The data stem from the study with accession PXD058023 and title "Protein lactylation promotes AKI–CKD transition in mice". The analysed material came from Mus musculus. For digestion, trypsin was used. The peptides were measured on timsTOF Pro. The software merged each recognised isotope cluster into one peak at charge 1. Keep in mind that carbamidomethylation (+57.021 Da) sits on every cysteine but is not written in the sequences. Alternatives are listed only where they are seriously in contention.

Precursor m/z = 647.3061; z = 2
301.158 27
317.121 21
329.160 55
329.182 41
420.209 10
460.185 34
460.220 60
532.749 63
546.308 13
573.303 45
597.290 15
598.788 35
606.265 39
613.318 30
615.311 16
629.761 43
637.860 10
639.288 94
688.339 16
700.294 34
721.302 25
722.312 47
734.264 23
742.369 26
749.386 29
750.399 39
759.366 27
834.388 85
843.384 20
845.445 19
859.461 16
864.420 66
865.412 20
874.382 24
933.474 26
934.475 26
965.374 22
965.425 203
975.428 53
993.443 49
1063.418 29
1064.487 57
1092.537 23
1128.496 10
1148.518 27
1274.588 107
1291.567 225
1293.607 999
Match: NK[hydroxyisobutyryl]MIDGESGEK
Match confidence: 85%
Other possibilities: other (prob. 15%)
Modifications: hydroxyisobutyrylation on K2
Chemical formula: C52H88N14O22S
Precursor mass error: +4.5 ppm
Matched intensity: 51%
Source protein: Voltage-dependent calcium channel subunit alpha-2/delta-1 (Cacna2d1, O08532)
Organism: Mus musculus
Precursor neutral mass: 1292.598 Da
Order not fixed by the main ion series: N1-K2, G6-E7, S8-K11
Marked peaks:
y4 420.209
y6 606.265
y7 721.302
y8 834.388
y9 965.425
b2 329.182
b3 460.220
b4 573.303
b5 688.339
b7 874.382
p 1293.607